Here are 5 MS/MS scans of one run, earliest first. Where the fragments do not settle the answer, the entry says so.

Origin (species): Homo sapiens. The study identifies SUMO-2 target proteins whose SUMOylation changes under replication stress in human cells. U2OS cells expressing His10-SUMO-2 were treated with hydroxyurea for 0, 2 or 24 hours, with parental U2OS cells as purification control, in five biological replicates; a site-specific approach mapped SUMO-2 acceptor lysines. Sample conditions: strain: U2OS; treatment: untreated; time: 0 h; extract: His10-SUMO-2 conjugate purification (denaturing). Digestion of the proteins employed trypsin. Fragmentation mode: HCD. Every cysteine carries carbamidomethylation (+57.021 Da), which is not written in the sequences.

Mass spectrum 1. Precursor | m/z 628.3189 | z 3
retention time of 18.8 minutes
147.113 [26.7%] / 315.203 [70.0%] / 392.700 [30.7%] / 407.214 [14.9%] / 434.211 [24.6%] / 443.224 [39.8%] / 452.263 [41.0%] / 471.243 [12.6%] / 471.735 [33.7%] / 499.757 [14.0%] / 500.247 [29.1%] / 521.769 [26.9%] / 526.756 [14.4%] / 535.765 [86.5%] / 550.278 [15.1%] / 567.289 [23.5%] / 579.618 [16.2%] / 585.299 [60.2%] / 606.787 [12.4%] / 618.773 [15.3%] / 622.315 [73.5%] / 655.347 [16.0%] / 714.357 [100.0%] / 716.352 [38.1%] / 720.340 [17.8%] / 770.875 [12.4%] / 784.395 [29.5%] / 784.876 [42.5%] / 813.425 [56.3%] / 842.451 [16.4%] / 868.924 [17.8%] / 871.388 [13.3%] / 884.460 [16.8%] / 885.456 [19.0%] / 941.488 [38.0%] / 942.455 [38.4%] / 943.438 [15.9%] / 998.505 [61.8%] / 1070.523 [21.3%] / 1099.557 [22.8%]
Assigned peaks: y(1)+ +K (147.113), y(3)+ +PA (315.203), y(4)+ +H (452.263), y(5)+ +D (567.289), y(6)+ +F (714.357), y(7)+ +V (813.425), y(7)++ (407.214), y(8)+ +A (884.460), y(9)+ +G (941.488), y(9)++ (471.243), y(10)+ +G (998.505), y(10)++ (499.757), y(11)+ +T (1099.557), y(11)++ (550.278), b(6)+ (655.347), b(7)+ +E (784.395), b(7)++ (392.700), b(8)++ +T (443.224), b(9)+ +G (942.455), b(9)++ (471.735), b(10)++ +G (500.247), b(11)+ +A (1070.523), b(11)++ (535.765), b(12)++ +V (585.299), b(14)++ +FD (716.352), b(15)++ +H (784.876), b(17)++ +PA (868.924), b(11)-H2O++ (526.756), precursor-H2O+++ (622.315), y(8)+ 13C (885.456)
Peptide: KRGPSEETGGAVFDHPAK
How sure: 99%
Lower-ranked matches: -
PTMs: none
Error: +0.8 ppm
Backbone bonds with an ion: 11 of 17
Neutral mass: 1881.935 Da

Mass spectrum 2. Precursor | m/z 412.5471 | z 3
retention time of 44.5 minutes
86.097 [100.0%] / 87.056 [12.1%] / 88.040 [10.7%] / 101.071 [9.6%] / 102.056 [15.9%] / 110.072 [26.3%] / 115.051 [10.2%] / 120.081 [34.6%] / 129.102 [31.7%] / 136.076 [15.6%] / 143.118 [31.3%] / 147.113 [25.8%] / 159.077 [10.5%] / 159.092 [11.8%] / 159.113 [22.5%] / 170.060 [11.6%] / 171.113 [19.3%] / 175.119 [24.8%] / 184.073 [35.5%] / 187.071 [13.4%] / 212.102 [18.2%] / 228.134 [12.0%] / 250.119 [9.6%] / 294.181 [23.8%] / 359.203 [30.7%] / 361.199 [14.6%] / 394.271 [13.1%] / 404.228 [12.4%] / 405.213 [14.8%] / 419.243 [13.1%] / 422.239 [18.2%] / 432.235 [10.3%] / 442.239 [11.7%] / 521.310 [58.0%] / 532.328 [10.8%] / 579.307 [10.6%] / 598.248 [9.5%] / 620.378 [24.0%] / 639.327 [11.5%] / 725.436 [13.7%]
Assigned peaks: y(1)+ +K (147.113), y(2)+ +F (294.181), y(3)+ +Q (422.239), y(4)+ +V (521.310), y(5)+ +V (620.378), b(2)+ +VA (171.113), b(3)+ +G (228.134), y(1)-H2O+ (129.102), y(3)-H2O+ (404.228), y(3)-NH3+ (405.213), b(7)-H2O+ (598.248), a(2)+ (143.118), imm D (88.040), imm Q (101.071), imm F (120.081)
Peptide: VAGQ[+0.9840]DGSVVQFK
How sure: 99%
Lower-ranked matches: -
PTMs: deamidation on Q4
Error: +0.1 ppm
Backbone bonds with an ion: 7 of 11
Neutral mass: 1234.619 Da

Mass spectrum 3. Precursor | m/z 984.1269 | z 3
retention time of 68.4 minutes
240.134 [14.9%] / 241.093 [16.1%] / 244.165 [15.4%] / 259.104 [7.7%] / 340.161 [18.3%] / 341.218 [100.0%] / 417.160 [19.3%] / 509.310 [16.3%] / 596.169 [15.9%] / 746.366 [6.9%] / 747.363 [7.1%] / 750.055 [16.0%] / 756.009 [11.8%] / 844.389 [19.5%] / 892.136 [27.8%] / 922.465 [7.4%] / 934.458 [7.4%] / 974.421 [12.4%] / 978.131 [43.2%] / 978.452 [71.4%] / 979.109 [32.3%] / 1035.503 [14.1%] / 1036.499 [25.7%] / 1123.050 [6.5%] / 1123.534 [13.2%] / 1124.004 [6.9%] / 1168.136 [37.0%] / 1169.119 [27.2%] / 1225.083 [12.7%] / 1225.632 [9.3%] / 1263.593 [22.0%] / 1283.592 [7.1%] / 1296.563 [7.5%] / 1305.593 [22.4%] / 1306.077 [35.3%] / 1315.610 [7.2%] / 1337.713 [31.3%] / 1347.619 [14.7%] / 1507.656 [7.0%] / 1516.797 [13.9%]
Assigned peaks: y(2)+ +PK (244.165), y(3)+ +P (341.218), y(8)+ (922.465), y(11)+ +PED (1263.593), y(13)+ +DE (1507.656), y(20)++ (1123.050), y(22)++ +GF (1225.083), b(12)+ (1315.610), b(15)++ +KDE (844.389), b(23)++ (1305.593), b(2)-H2O+ (240.134), b(23)-H2O++ (1296.563), precursor-H2O+++ (978.131), precursor-NH3+++ (978.452)
Peptide: EKEN[+0.9840]GFSSPPQIKDEPEDDGYFVPPK
How sure: 50%
Lower-ranked matches: EKENGFSSPPQ[+0.9840]IKDEPEDDGYFVPPK (prob. 40%)
Neutral mass: 2949.359 Da

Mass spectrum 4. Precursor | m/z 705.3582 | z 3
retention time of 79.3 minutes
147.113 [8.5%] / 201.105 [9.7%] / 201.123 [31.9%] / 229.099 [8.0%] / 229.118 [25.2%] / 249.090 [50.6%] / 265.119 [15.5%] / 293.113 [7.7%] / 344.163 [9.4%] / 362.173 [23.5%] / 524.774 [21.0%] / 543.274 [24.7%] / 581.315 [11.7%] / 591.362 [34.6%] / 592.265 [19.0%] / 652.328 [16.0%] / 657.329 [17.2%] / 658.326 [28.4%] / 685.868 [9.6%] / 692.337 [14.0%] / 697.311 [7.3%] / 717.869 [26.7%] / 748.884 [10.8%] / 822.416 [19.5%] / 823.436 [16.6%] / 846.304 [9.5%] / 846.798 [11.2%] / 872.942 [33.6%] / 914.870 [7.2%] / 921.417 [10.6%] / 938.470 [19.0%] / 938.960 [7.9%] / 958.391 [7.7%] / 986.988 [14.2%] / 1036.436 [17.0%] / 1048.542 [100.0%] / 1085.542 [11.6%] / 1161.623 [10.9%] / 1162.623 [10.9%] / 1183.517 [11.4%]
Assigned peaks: y(12)++ (692.337), y(13)++ +I (748.884), y(14)++ +F (822.416), y(15)++ +T (872.942), y(16)++ +M (938.470), y(17)++ +P (986.988), y(17)+++ (658.326)
Peptide: [+42.0106]-VPMTFITNSNGEVDHRVR
How sure: 90%
Lower-ranked matches: -
PTMs: acetylation on the N-terminus
Error: +7.2 ppm
Backbone bonds with an ion: 6 of 17
Neutral mass: 2113.053 Da

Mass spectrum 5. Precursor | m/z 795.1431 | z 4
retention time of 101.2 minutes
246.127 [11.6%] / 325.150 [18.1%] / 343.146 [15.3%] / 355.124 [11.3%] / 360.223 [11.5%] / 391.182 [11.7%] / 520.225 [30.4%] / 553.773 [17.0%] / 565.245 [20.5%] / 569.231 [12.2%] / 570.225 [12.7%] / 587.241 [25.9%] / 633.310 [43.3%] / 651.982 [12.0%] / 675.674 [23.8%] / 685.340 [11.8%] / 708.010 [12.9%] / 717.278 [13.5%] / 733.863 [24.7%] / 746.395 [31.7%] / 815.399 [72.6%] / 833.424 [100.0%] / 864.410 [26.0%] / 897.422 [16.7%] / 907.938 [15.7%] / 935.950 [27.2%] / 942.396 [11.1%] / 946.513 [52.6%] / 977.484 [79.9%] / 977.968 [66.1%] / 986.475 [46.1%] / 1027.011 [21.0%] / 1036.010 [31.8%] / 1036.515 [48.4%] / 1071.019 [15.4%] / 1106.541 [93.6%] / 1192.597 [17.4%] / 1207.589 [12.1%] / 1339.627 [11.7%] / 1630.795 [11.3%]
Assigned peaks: y(3)+ +EDK (391.182), y(4)+ +E (520.225), y(5)+ +L (633.310), y(6)+ +I (746.395), y(7)+ +S (833.424), y(8)+ +L (946.513), y(9)+ +C (1106.541), y(9)++ (553.773), b(4)+ (565.245), b(12)++ (733.863), b(13)++ +Y (815.399), b(16)++ +PSG (935.950), b(17)++ +T (986.475), b(18)++ +V (1036.010), y(19)-NH3++ (1071.019), b(17)-NH3++ (977.968), b(18)-H2O++ (1027.011), b(18)++ 13C (1036.515)
Peptide: CKFEPPLFHPNVYPSGTVCLSILEEDK as its M+1 isotope
How sure: 90%
Lower-ranked matches: -
PTMs: only the fixed ones
Backbone bonds with an ion: 12 of 26
Neutral mass: 3176.543 Da (M+1 peak)